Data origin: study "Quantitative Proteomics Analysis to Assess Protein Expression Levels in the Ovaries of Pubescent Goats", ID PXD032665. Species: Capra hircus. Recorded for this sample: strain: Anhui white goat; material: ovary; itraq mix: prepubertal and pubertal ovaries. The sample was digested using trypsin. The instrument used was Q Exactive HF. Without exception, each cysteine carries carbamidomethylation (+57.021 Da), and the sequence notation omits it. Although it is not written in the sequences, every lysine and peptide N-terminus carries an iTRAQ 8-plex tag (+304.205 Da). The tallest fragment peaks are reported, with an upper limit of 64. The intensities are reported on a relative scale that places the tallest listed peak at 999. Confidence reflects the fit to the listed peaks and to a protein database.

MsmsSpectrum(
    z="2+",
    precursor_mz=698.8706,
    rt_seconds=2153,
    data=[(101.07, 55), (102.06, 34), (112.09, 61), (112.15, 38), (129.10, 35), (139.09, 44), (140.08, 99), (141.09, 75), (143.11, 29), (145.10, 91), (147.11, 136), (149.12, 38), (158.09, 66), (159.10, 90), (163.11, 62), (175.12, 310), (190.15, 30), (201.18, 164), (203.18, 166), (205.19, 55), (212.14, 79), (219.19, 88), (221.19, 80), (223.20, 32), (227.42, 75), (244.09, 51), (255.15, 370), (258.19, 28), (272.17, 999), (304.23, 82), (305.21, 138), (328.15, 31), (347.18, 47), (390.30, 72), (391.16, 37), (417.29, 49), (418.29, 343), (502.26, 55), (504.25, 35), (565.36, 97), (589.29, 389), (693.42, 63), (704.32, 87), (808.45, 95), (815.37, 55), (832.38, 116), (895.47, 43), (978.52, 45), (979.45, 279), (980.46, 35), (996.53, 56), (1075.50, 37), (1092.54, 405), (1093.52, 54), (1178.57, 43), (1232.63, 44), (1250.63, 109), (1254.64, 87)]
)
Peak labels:
m/z 175.12: y(1) +R
m/z 272.17: y(2) +P
m/z 502.26: y(4) +TE
m/z 589.29: y(5) +S
m/z 704.32: y(6) +D
m/z 832.38: y(7) +Q
m/z 979.45: y(8) +F
m/z 418.29: b(1) +L
m/z 565.36: b(2) +F
m/z 693.42: b(3) +Q
m/z 808.45: b(4) +D
m/z 895.47: b(5) +S
m/z 996.53: b(6) +T
m/z 158.09: y(1)-NH3
m/z 255.15: y(2)-NH3
m/z 978.52: b(6)-H2O
m/z 390.30: a(1)
m/z 244.09: int QD
m/z 328.15: int TEP
m/z 391.16: int FQD
m/z 101.07: Q immonium
m/z 102.06: E immonium
m/z 112.09: R-NH3 immonium
Possible identities:
* LFQDSTEPR	very strong, 99%
Calculated monoisotopic mass: 1395.7301 Da
Error: -2.5 ppm
Explained intensity: 58%
Bonds covered: 8 of 8
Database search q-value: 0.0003
Precursor neutral mass: 1395.727 Da
Residues the ladder does not order: none